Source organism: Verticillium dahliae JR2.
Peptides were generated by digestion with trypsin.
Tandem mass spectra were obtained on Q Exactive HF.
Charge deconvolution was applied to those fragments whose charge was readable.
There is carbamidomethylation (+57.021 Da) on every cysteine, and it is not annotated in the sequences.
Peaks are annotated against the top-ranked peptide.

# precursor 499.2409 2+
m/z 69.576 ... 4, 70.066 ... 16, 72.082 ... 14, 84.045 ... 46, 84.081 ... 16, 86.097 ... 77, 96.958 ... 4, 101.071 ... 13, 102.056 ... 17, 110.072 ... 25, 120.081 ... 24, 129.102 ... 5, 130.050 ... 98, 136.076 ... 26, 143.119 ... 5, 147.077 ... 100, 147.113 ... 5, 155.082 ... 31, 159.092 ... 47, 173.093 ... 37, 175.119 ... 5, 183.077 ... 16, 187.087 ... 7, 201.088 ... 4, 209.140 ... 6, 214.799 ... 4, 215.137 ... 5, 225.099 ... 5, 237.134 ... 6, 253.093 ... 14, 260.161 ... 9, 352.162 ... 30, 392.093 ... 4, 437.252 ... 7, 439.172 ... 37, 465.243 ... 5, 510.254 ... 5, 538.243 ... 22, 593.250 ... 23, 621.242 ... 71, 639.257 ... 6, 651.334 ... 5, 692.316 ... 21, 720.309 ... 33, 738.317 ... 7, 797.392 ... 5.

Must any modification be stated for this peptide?
None to report.

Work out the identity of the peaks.
147.077 -> y1, 260.161 -> y2, 797.392 -> y6, 201.088 -> b2, 639.257 -> b5, 738.317 -> b6, 130.050 -> y1-NH3, 183.077 -> b2-H2O, 621.242 -> b5-H2O, 720.309 -> b6-H2O, 102.056 -> a1, 173.093 -> a2, 209.140 -> internal HV-CO, 225.099 -> internal DH-CO, 237.134 -> internal HV, 253.093 -> internal DH, 352.162 -> internal DHV, 439.172 -> internal WDH, 465.243 -> internal DHVI, 538.243 -> internal WDHV, 72.082 -> V immonium, 84.045 -> E-H2O immonium, 86.097 -> L/I immonium, 101.071 -> Q immonium, 110.072 -> H immonium, 159.092 -> W immonium

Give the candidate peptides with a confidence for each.
EAWDHVIQ - fairly confident, 90%

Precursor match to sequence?
Since the calculated m/z is 499.2405, the error works out to +0.8 ppm.

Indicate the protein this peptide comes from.
L-xylulose reductase (BJF96_g3324, A0A2J8C9H0), residues 121 to 128.

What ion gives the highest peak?
Ion y1 is the peak at m/z 147.077: the last residue (Q), charge 1+.

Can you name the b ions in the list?
b2, b5 and b6.